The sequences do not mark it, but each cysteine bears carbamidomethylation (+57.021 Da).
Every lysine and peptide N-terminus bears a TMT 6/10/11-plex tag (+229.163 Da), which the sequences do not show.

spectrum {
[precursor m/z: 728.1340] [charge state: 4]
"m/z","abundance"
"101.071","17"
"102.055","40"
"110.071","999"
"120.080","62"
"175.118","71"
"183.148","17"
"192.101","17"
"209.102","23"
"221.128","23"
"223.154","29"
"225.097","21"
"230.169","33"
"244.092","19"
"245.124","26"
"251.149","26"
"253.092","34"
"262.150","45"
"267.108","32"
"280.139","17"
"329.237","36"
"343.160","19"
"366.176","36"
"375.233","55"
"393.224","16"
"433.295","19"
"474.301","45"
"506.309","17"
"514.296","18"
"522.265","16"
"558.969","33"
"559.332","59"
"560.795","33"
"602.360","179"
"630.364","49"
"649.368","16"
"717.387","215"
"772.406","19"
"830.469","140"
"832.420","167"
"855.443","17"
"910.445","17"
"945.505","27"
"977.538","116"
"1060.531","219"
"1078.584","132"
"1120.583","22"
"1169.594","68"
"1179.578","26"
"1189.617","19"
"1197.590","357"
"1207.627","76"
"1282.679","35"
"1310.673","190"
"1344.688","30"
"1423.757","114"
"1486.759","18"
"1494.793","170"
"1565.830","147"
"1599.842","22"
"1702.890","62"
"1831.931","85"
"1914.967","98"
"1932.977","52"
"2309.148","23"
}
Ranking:
1. VTEASDLDHIIAAHETFLDQVISR - very high, 99%
PTMs: only the fixed ones | Intensity explained: 89% | Backbone bonds with an ion: 20 of 23 | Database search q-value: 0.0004
Peaks accounted for: imm(H) (110.071) | b9 (1197.590) | b8 (1060.531) | b10 (1310.673) | y5 (602.360) | b12 (1494.793) | b6 (832.420) | b13 (1565.830) | y7 (830.469) | y9 (1078.584) | y8 (977.538) | b11 (1423.757) | b16-H2O (1914.967) | b15 (1831.931) | y10 (1207.627) | y1 (175.118) | a9 (1169.594) | imm(F) (120.080) | b14 (1702.890) | b3 (559.332) | y3 (375.233) | b16 (1932.977) | b4 (630.364) | y2 (262.150) | y4 (474.301) | imm(E) (102.055) | int LDH (366.176) | b1 (329.237) | a10 (1282.679) | int DH (253.092) | cleaved tag (230.169) | int HE (267.108) | y11 (1344.688) | int HI-CO (223.154) | b7 (945.505) | y2-NH3 (245.124) | b9-H2O (1179.578) | int HI (251.149) | int AH (209.102) | y14 (1599.842) | int DH-CO (225.097) | int DQ (244.092) | y10-H2O (1189.617) | int DQV (343.160) | y13 (1486.759) | imm(Q) (101.071) | int AAH (280.139) | int IAAH (393.224)

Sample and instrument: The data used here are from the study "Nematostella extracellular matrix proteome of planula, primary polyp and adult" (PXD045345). Sample organism: Nematostella vectensis. Experimental condition: material: decellularized mesoglea (extracellular matrix). Proteins were cut into peptides with trypsin. Analysis was carried out on Q Exactive.